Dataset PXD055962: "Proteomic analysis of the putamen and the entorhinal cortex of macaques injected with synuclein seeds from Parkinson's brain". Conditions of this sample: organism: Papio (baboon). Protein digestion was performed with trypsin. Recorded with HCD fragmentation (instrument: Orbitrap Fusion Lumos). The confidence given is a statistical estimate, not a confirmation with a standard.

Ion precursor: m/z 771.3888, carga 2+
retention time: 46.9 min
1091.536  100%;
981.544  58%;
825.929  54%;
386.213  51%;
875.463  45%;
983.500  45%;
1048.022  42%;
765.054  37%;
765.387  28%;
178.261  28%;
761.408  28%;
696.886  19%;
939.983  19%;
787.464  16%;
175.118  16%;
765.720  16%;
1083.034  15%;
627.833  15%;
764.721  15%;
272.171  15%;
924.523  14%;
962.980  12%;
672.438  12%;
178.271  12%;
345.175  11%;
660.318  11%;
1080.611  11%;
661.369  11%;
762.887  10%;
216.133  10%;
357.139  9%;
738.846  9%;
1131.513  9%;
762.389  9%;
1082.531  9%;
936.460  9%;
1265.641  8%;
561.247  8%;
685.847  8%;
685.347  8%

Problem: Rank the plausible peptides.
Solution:
* ATDC[+71.0371]VGHDVATLLR (90%)

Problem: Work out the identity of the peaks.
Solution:
  981.544 y9
  787.464 y7
  175.118 y1
  627.833 y11++
  924.523 y8
  672.438 y6
  1080.611 y10
  762.887 p-H2O++ iso1
  762.389 p-H2O++
  685.847 y12++ iso1
  685.347 y12++

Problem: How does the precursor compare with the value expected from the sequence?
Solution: Theoretical m/z 771.3907; mass error -2.4 ppm.